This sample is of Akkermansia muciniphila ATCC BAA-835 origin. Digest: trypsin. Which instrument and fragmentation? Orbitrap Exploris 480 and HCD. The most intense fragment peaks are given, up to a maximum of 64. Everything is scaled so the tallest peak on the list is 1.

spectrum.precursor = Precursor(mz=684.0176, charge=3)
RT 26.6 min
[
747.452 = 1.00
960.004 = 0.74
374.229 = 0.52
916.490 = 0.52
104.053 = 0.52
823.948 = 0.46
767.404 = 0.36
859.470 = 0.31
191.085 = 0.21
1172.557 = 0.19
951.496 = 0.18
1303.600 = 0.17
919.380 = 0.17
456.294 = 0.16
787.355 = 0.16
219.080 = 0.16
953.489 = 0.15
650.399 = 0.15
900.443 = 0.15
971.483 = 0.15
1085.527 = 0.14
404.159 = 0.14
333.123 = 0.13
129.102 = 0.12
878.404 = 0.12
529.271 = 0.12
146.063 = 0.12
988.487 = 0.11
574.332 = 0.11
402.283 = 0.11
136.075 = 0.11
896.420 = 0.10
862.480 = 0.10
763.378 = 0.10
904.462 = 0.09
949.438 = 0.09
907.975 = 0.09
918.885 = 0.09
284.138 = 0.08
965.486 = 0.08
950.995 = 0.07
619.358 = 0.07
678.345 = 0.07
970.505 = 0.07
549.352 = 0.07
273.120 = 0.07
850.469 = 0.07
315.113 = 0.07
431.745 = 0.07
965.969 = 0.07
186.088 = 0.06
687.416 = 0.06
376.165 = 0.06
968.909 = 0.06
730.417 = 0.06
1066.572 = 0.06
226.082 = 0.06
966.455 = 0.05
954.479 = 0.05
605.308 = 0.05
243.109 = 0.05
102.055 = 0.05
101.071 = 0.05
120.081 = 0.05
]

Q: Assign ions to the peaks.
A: 402.283: y3+ +RVK, 549.352: y4+ +F, 650.399: y5+ +T, 747.452: y6+ +P, 374.229: y6++, 862.480: y7+ +D, 431.745: y7++, 767.404: y13++, 823.948: y14++ +L, 859.470: y15++ +A, 916.490: y16++ +N, 960.004: y17++ +S, 219.080: b2+ +MS, 333.123: b3+ +N, 404.159: b4+ +A, 1303.600: b12+, 129.102: y1-H2O+, 850.469: y15-H2O++, 907.975: y16-NH3++, 950.995: y17-H2O++, 951.496: y17-NH3++, 315.113: b3-H2O+, 191.085: a2+, 376.165: a4+, 678.345: precursor-NH3+++, 186.088: internal NA, 273.120: internal SNA, 102.055: immonium E, 104.053: immonium M, 120.081: immonium F

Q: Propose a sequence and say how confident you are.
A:
1. MSNALGRLSEEDPTFRVK | 99%
Probably co-isolated: LRDGYPGSAALADAYPDAAR, charge 3, m/z 684.01; its peaks: 529.271: y5+, 605.308: b5+, 763.378: y7+, 878.404: y8+, 949.438: y9+, 988.487: b10+